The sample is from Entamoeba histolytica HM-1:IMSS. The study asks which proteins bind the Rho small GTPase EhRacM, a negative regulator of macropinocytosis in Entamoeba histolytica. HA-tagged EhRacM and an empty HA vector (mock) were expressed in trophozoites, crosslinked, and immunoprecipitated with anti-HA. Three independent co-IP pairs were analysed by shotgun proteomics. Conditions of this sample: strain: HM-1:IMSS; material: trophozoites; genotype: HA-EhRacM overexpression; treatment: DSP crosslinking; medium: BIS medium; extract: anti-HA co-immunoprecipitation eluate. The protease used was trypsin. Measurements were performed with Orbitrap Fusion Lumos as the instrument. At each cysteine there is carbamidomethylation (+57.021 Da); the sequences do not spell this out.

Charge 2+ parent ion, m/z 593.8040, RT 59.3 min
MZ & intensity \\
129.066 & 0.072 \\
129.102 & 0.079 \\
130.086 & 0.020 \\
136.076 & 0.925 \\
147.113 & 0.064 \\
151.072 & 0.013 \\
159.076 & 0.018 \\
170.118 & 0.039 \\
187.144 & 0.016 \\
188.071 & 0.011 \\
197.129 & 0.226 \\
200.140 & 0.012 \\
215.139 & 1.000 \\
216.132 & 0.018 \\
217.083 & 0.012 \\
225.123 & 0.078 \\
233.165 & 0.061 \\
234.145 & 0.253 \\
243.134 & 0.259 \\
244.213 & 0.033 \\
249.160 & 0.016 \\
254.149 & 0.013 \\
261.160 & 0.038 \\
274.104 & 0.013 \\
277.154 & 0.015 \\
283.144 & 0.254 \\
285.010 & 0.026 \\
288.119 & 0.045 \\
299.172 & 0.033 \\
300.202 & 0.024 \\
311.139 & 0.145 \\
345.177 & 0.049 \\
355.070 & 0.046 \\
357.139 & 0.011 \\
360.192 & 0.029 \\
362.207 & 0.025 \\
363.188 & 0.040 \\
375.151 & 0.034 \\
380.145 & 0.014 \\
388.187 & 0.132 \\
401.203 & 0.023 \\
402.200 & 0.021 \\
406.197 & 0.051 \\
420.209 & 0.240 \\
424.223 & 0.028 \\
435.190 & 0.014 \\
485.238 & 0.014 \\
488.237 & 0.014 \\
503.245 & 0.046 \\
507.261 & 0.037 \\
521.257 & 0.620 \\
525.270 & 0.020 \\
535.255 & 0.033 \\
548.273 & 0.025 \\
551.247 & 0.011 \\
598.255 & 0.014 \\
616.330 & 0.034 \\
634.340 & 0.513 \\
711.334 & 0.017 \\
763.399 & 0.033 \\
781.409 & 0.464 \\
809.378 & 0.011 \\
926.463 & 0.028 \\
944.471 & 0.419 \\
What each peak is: 147.11 -> y1 +K, 234.15 -> y2 +S, 363.19 -> y3 +E, 420.21 -> y4 +G, 521.26 -> y5 +T, 634.34 -> y6 +I, 781.41 -> y7 +F, 944.47 -> y8 +Y, 243.13 -> b2 +EI, 406.20 -> b3 +Y, 129.10 -> y1-H2O, 130.09 -> y1-NH3, 216.13 -> y2-H2O, 345.18 -> y3-H2O, 402.20 -> y4-H2O, 503.25 -> y5-H2O, 616.33 -> y6-H2O, 763.40 -> y7-H2O, 926.46 -> y8-H2O, 225.12 -> b2-H2O, 388.19 -> b3-H2O, 535.26 -> b4-H2O, 215.14 -> a2, 159.08 -> int(TG), 217.08 -> int(ES), 233.17 -> int(FI-CO), 249.16 -> int(IY-CO), 261.16 -> int(FI), 274.10 -> int(GES), 277.15 -> int(IY), 283.14 -> int(YF-CO), 288.12 -> int(TGE), 311.14 -> int(YF), 362.21 -> int(FIT), 375.15 -> int(TGES), 401.20 -> int(ITGE), 424.22 -> int(IYF), 525.27 -> int(YFIT), 136.08 -> imm(Y)
Best candidate: EIYFITGESK
Match confidence: 99%
Modifications: none; Chemical formula: C55H83N11O18; Monoisotopic mass: 1185.5918 Da; Explained intensity: 89%; Bond coverage: 8 of 9; Order not shown by the fragments: E1-I2